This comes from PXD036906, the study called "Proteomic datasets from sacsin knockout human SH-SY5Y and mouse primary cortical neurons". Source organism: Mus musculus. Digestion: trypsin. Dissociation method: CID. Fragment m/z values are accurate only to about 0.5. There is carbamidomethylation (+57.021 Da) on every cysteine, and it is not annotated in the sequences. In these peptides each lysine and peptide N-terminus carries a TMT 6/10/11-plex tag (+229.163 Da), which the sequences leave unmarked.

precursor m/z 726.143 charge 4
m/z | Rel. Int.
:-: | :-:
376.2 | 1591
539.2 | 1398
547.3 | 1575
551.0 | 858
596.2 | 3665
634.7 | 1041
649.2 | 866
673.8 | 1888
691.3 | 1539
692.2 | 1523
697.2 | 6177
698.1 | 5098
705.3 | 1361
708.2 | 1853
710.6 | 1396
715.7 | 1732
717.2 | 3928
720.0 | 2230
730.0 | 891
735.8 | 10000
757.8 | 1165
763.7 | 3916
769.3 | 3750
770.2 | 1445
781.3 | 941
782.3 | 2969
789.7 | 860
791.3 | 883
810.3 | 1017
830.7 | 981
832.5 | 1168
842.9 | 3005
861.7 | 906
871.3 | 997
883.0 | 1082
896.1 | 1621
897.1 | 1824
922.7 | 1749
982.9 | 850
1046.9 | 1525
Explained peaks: y1+ (376.2); y2+ (539.2); b7++ (547.3); y3+ (596.2); y4+ (697.2); b12++ (782.3); y5+ (810.3); b13++ (832.5); b16++ (982.9); b17++ (1046.9)
Hits: {"SIVIHWQPPSSTTQN[+0.9840]GQITGYK": "90%", "SIVIHWQPPSSTTQ[+0.9840]NGQITGYK": "5%"}
Backbone bonds with an ion: 9 of 21
Organism: Mus musculus
Order taken from the database: S1-Q7, P8-T12, Q14-G16